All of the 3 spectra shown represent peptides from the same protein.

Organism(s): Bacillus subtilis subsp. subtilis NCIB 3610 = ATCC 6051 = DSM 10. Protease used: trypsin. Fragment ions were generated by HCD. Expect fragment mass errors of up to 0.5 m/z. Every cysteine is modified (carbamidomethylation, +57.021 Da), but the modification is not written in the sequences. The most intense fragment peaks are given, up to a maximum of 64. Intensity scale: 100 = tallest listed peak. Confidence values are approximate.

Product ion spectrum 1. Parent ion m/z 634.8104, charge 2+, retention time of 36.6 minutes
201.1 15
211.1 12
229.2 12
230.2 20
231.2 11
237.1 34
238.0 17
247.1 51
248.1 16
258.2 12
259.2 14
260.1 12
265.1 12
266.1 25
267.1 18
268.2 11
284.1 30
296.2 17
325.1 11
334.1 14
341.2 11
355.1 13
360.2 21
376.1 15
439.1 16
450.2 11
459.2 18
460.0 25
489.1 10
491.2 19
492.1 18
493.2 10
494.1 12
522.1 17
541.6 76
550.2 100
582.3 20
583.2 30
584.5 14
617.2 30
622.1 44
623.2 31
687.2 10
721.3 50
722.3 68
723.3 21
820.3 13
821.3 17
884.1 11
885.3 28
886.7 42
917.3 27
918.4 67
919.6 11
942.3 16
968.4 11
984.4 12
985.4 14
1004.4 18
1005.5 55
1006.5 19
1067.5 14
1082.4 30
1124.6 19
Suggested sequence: YTSPVVMMANR - 99%
What each peak is: y3 360.2, y4 491.2, y5 622.1, y6 721.3, y7 820.3, y8 917.3, y8^2 459.2, y9 1004.4, b2 265.1, b2-H2O 247.1, b3-H2O 334.1, a2 237.1

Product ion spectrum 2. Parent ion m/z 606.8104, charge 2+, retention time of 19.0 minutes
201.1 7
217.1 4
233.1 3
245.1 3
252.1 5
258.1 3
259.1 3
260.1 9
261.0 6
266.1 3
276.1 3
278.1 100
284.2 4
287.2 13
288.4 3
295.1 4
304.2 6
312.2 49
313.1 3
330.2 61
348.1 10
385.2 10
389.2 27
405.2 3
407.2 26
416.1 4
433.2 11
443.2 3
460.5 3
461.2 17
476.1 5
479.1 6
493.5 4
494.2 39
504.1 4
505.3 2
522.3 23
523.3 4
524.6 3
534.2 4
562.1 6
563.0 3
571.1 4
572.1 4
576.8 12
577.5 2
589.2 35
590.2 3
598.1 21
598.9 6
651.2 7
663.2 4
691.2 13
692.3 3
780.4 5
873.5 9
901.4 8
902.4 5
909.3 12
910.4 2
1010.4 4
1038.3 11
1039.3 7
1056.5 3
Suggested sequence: FREEEPIHR - 99%
What each peak is: y2 312.2, y4 522.3, y5 651.2, y6 780.4, y7 909.3, b2 304.2, b3 433.2, b4 562.1, b5 691.2, b7 901.4, y2-NH3 295.1, y3-H2O 407.2, b2-NH3 287.2, b3-NH3 416.1, a2 276.1, a3 405.2, a4 534.2, a8 1010.4, y4+i 523.3, b5+i 692.3, b7+i 902.4, y7+i 910.4

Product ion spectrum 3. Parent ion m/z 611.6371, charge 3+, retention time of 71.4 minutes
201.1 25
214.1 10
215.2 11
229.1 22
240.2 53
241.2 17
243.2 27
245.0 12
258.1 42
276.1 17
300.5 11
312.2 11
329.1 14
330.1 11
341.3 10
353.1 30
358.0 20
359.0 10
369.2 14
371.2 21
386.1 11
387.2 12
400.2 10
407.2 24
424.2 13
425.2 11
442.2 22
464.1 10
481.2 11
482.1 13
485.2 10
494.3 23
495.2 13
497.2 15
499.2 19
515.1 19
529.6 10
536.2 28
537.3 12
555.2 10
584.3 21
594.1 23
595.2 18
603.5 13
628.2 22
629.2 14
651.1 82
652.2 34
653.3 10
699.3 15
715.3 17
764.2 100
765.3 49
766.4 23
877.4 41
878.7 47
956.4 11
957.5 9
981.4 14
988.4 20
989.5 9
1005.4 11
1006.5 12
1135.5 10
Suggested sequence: GSIEQIAEQLLDEMEK - 99%
What each peak is: y2 276.1, y3 407.2, y4 536.2, y5 651.1, y6 764.2, y7 877.4, y8 1005.4, y10^2 603.5, b3 258.1, b4 387.2, b5 515.1, b6 628.2, b7 699.3, b9 956.4, y8-NH3 988.4, b4-H2O 369.2, y4+i 537.3, y5+i 652.2, y6+i 765.3, y8-NH3+i 989.5

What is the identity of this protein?
Polyketide biosynthesis cytochrome P450 PksS (pksS, O31785).

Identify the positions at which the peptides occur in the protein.
FREEEPIHR (24-32), GSIEQIAEQLLDEMEK (120-135), YTSPVVMMANR (284-294).

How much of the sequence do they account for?
The sequence coverage is 36 of 405 residues, equal to 9%.